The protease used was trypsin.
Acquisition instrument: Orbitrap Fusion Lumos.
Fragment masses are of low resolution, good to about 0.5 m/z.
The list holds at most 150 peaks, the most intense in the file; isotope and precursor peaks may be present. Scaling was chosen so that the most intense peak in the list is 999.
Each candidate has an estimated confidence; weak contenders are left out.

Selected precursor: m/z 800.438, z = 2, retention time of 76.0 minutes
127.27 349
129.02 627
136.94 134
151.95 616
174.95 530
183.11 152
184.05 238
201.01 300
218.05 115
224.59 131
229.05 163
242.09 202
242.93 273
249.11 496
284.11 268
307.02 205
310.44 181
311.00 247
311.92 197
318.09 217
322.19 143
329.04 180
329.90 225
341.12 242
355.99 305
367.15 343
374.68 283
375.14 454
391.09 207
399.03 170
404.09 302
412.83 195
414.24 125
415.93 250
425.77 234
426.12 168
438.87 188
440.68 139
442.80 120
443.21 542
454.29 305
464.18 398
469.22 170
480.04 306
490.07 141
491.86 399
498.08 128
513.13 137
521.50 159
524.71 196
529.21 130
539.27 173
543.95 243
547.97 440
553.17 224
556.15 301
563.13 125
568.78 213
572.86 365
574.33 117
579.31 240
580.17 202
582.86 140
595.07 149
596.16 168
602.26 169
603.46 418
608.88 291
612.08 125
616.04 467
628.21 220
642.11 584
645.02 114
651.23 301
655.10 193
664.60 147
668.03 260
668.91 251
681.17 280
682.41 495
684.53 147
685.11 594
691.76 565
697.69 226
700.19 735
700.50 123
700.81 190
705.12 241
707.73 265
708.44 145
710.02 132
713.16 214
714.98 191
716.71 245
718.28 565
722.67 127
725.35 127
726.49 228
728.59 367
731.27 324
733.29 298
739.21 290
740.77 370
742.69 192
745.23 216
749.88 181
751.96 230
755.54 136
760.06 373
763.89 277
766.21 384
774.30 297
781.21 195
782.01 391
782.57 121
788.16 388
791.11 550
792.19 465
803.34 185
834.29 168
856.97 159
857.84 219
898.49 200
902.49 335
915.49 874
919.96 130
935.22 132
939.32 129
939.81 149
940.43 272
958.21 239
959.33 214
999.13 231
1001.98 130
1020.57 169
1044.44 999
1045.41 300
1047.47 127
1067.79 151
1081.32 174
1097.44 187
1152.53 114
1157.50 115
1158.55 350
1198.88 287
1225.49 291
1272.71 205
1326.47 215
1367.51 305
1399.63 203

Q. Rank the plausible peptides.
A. TVQNLEIAKIDAER
Estimated confidence: 0.99

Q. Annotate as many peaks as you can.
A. 174.95 y1, 375.14 y3, 490.07 y4, 603.46 y5, 731.27 y6, 915.49 y8, 1044.44 y9, 1157.50 y10, 1399.63 y12, 700.50 y12++, 201.01 b2, 329.04 b3, 443.21 b4, 556.15 b5, 685.11 b6, 1225.49 b11, 183.11 b2-H2O, 311.00 b3-H2O, 426.12 b4-NH3, 539.27 b5-NH3, 791.11 p-H2O++, 1045.41 y9 iso1

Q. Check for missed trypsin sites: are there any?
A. Cleavage was missed after K9, for a total of 1.

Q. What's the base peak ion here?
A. The peak at m/z 1044.44 is assigned to y9, which represents the last 9 residues (EIAKIDAER), charge 1+.

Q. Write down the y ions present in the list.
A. y1, y3, y4, y5, y6, y8, y9, y10 and y12.

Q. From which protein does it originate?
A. Large ribosomal subunit protein uL3 (rplC, Q0K619), residues 174 to 187.